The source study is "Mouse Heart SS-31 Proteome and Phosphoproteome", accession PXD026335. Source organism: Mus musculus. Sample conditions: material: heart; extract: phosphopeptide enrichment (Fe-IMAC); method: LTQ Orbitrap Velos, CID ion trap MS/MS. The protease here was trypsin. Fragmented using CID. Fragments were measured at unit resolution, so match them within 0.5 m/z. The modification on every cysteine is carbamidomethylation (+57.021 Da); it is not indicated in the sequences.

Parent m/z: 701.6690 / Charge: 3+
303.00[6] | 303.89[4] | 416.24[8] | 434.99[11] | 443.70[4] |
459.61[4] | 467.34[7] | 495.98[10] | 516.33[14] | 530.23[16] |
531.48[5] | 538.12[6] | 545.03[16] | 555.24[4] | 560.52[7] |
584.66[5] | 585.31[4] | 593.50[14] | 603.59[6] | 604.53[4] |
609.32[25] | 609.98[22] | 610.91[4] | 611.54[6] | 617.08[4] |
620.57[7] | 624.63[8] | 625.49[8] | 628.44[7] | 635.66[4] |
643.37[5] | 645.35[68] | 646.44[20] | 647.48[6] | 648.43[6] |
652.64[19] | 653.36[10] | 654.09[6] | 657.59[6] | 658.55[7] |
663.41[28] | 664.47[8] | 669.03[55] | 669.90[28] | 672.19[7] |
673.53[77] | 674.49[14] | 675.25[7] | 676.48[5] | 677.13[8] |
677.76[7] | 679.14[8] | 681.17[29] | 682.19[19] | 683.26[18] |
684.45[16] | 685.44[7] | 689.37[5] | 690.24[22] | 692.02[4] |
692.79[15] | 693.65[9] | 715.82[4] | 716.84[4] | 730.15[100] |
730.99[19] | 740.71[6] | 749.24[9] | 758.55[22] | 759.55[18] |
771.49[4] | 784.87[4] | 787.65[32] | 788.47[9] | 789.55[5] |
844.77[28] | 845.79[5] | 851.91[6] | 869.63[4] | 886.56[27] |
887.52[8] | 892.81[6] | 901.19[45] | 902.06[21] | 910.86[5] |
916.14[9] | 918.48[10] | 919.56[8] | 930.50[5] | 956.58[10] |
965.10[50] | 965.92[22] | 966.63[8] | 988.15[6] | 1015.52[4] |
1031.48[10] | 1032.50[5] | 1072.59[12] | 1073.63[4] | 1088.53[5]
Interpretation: KHADS(+79.97)VAELGEQIDNLQR
Assignment confidence: secure
Mods: phosphorylation on S5; Molecular formula: C84H140N27O34P; Monoisotopic mass: 2101.9794 Da; Explained intensity: 56%; Cleavages seen: 11 of 17
Peaks accounted for:
- y3, 416.24
- b9-H3PO4 2+, 467.34
- b10-H3PO4 2+, 495.98
- b9 2+, 516.33
- y4, 530.23
- b10 2+, 545.03
- b11-H3PO4 2+, 560.52
- y10 2+, 593.50
- b11 2+, 609.32
- b12-H3PO4 2+, 624.63
- y5, 645.35
- y5 M+1, 646.44
- p-H3PO4 3+, 669.03
- b12 2+, 673.53
- b13-H3PO4 2+, 681.17
- b13 2+, 730.15
- y6, 758.55
- b14 2+, 787.65
- b15 2+, 844.77
- b16-H3PO4 2+, 851.91
- y7, 886.56
- y7 M+1, 887.52
- b16 2+, 901.19
- b17-H3PO4 2+, 916.14
- b8, 918.48
- b17 2+, 965.10
- y17 2+, 988.15
- y8, 1015.52
- b9, 1031.48
- b9 M+1, 1032.50
- y9, 1072.59
- y9 M+1, 1073.63
- b10, 1088.53